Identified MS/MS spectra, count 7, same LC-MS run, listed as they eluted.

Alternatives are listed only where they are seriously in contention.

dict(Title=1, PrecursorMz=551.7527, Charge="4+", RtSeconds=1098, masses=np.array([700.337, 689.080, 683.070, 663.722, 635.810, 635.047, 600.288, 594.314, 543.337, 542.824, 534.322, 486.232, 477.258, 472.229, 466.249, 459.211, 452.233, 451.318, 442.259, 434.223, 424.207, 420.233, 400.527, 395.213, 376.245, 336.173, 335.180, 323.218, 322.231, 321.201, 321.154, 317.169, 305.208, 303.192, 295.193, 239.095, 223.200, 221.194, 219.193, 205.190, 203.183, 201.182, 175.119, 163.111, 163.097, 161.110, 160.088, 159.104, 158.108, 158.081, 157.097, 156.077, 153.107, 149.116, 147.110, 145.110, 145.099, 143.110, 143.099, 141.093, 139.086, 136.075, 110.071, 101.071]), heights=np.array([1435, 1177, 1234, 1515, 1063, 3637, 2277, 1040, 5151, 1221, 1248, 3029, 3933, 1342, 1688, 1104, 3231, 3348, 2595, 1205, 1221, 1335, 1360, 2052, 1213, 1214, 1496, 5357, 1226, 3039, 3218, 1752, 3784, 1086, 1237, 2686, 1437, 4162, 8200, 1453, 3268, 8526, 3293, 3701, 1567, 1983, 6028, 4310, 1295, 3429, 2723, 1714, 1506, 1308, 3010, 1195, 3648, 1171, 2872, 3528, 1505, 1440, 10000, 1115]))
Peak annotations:
* 175.119 = y1
* 459.211 = y3
* 477.258 = b2
* 336.173 = b4 2+
* 486.232 = b6 2+
* 600.288 = b8 2+
* 400.527 = b8 3+
* 635.810 = b9 2+
* 424.207 = b9 3+
* 700.337 = b10 2+
* 395.213 = y3-CH4SO
* 466.249 = y4-CH4SO
* 101.071 = Q immonium
* 110.071 = H immonium
* 136.075 = Y immonium
Proposed peptides:
  [+304.2054]-GDHGYHLDAEM[+15.9949]QAHM[+15.9949]R | high
Error: -1.1 ppm
Backbone bonds with an ion: 8 of 15
Species: Penaeus vannamei

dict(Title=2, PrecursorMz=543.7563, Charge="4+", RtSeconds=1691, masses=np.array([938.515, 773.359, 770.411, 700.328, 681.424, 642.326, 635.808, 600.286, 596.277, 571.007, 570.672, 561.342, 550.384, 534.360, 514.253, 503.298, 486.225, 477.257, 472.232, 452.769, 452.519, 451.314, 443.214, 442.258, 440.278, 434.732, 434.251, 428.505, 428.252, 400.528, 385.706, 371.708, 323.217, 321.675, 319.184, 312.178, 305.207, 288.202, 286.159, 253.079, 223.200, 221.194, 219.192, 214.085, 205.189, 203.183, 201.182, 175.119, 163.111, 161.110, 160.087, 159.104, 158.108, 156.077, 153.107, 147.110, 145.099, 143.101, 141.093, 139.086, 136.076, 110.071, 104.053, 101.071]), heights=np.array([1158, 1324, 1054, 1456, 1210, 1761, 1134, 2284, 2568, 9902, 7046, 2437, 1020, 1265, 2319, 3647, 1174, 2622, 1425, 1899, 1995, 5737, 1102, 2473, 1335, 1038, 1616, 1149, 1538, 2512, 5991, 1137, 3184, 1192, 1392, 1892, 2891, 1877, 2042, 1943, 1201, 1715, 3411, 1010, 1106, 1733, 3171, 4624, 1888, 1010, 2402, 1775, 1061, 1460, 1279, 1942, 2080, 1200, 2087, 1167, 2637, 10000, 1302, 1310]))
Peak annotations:
* 175.119 = y1
* 443.214 = y3
* 514.253 = y4
* 642.326 = y5
* 773.359 = y6
* 477.257 = b2
* 600.286 = b8 2+
* 400.528 = b8 3+
* 635.808 = b9 2+
* 700.328 = b10 2+
* 101.071 = Q immonium
* 104.053 = M immonium
* 110.071 = H immonium
* 136.076 = Y immonium
Proposed peptides:
  [+304.2054]-GDHGYHLDAEMQAHMR | high
Error: +0.8 ppm
Backbone bonds with an ion: 8 of 15
Species: Penaeus vannamei

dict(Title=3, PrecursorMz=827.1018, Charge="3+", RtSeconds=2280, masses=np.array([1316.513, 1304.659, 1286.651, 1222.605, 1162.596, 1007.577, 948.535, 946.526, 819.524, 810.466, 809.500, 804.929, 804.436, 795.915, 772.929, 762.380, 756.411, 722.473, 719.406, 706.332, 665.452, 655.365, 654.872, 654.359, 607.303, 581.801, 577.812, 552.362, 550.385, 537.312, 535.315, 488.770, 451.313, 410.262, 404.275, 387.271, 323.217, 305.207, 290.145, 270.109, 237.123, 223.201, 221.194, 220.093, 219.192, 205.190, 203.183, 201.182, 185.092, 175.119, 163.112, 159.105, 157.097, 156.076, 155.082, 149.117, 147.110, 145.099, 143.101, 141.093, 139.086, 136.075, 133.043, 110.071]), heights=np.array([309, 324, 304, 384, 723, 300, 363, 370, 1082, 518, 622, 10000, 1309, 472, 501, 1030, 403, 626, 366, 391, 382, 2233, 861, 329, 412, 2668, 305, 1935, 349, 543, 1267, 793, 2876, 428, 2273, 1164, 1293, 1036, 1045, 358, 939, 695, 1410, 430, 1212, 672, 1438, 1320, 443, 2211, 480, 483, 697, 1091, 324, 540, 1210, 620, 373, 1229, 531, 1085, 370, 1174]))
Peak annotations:
* 451.313 = y1
* 552.362 = y2
* 665.452 = y3
* 722.473 = y4
* 809.500 = y5
* 488.770 = b6 2+
* 1162.596 = b8
* 581.801 = b8 2+
* 762.380 = b11 2+
Proposed peptides:
  [+304.2054]-RTELGDADFVDM[+15.9949]SGLTK[+304.2054] | high
Error: -2.0 ppm
Backbone bonds with an ion: 8 of 16

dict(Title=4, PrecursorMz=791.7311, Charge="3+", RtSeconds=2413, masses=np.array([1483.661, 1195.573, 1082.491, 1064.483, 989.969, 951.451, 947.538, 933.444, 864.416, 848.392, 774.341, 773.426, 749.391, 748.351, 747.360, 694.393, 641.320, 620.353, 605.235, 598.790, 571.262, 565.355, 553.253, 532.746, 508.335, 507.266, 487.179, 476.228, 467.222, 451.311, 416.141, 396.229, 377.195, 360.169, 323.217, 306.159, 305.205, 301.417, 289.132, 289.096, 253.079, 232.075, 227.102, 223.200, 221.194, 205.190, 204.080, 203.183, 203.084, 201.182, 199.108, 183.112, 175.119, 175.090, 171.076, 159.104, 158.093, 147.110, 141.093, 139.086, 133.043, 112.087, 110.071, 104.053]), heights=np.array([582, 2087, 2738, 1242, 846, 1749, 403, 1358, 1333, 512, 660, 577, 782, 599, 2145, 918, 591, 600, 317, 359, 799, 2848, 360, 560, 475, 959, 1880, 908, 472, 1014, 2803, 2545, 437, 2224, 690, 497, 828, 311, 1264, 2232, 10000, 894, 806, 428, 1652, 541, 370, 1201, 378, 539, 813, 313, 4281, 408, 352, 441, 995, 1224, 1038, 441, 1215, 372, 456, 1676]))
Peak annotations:
* 451.311 = y1
* 508.335 = y2
* 565.355 = y3
* 694.393 = y4
* 396.229 = y5 2+
* 947.538 = y7
* 507.266 = b2
* 620.353 = b3
* 749.391 = b4
* 864.416 = b5
* 951.451 = b6
* 1082.491 = b7
* 1195.573 = b8
* 1483.661 = b11
* 933.444 = b6-H2O
* 1064.483 = b7-H2O
* 289.096 = internal-C[+57.0215]AG
* 104.053 = M immonium
* 133.043 = C(cam) immonium
Proposed peptides:
  [+304.2054]-SDIEDSMIC[+57.0215]AGVPEGGK[+304.2054] | high
Error: -4.1 ppm
Backbone bonds with an ion: 14 of 16

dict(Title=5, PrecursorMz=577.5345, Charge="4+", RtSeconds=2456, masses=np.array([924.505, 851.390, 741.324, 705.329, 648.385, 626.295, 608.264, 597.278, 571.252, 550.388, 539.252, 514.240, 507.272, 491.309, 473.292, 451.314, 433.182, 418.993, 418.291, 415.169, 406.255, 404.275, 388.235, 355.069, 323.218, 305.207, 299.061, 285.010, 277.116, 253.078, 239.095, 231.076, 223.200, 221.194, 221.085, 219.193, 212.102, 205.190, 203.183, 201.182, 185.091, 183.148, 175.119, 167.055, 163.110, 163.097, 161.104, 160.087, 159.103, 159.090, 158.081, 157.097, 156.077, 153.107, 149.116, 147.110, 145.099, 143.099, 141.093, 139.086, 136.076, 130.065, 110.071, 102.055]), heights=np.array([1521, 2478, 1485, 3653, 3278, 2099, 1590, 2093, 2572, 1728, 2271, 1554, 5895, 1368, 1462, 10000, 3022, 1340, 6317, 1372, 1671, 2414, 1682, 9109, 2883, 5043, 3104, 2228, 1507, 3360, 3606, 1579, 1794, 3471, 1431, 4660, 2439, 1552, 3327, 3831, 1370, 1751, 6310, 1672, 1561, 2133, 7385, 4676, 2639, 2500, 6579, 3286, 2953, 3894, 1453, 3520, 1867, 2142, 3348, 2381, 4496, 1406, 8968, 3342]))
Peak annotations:
* 175.119 = y1
* 626.295 = y5
* 741.324 = y6
* 571.252 = y10 2+
* 406.255 = b1
* 648.385 = b3
* 924.505 = b5
* 539.252 = y10-CH4SO 2+
* 102.055 = E immonium
* 110.071 = H immonium
Proposed peptides:
  [+304.2054]-TLEFEIEPGM[+15.9949]VDGQEHR | fairly high
Error: -2.9 ppm
Backbone bonds with an ion: 7 of 16
Species: Penaeus vannamei

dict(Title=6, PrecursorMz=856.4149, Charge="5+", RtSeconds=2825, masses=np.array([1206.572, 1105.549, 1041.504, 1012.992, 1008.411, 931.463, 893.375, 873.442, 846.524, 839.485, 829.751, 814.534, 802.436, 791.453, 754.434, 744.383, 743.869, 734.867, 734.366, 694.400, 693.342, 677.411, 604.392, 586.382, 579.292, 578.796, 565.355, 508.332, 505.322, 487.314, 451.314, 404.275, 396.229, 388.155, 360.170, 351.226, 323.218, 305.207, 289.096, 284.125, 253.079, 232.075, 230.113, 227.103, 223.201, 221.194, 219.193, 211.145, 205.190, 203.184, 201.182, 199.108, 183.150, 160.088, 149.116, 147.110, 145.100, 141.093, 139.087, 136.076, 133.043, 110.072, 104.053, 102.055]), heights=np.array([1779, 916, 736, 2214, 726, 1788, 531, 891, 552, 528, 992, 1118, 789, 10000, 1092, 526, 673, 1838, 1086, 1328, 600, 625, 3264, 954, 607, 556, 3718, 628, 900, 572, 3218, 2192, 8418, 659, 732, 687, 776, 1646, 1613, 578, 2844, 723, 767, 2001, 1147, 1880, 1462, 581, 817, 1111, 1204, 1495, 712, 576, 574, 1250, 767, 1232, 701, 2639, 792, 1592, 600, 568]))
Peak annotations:
* 451.314 = y1
* 508.332 = y2
* 565.355 = y3
* 694.400 = y4
* 791.453 = y5
* 396.229 = y5 2+
* 404.275 = b1
* 505.322 = b2
* 604.392 = b3
* 814.534 = b5
* 931.463 = b14 2+
* 1012.992 = b15 2+
* 1041.504 = b16 2+
* 1105.549 = b17 2+
* 1206.572 = b19 2+
* 487.314 = b2-H2O
* 586.382 = b3-H2O
* 183.150 = internal-PI-CO
* 199.108 = internal-PE-CO
* 211.145 = internal-PI
* 227.103 = internal-PE
* 232.075 = internal-C[+57.0215]A
* 289.096 = internal-C[+57.0215]AG
* 102.055 = E immonium
* 104.053 = M immonium
* 133.043 = C(cam) immonium
* 136.076 = Y immonium
Proposed peptides:
  [+304.2054]-VTVPIVSDDEC[+57.0215]RDAYGQSDIEDSMIC[+57.0215]AGVPEGGK[+304.2054] | fairly high
Error: -0.2 ppm
Backbone bonds with an ion: 14 of 33

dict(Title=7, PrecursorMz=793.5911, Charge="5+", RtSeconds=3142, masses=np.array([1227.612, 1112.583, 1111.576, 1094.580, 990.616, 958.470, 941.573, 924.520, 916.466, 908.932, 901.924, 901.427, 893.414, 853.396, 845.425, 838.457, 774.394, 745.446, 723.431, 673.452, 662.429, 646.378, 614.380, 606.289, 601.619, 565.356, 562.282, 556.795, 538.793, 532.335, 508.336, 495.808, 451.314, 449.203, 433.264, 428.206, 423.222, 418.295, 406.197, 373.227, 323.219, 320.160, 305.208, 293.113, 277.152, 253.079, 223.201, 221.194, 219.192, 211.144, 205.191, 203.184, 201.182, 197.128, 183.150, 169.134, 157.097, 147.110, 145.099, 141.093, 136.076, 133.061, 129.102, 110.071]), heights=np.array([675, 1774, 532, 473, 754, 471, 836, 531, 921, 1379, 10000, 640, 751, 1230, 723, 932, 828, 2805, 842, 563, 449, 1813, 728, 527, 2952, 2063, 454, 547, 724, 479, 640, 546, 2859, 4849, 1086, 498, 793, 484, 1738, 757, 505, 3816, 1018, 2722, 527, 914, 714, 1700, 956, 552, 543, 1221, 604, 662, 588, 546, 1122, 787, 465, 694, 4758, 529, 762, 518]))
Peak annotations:
* 451.314 = y1
* 508.336 = y2
* 565.356 = y3
* 723.431 = y5
* 838.457 = y6
* 1111.576 = y8
* 433.264 = b1
* 532.335 = b2
* 646.378 = b3
* 745.446 = b4
* 941.573 = b6
* 320.160 = internal-VYG
* 136.076 = Y immonium
Proposed peptides:
  [+304.2054]-QVNVPVM[+15.9949]TNNDC[+57.0215]DSVYGIVGDGVVC[+57.0215]IDGTGGK[+304.2054] | fairly high
Error: -2.1 ppm
Backbone bonds with an ion: 11 of 31
Species: Penaeus vannamei

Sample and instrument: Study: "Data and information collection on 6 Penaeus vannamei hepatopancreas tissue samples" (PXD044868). The sample was taken from Penaeus vannamei. Sample details: material: hepatopancreas; treatment: white spot syndrome virus infection; time: 12 h post infection. The protein sample was treated with trypsin for digestion. These spectra were measured on Q Exactive HF.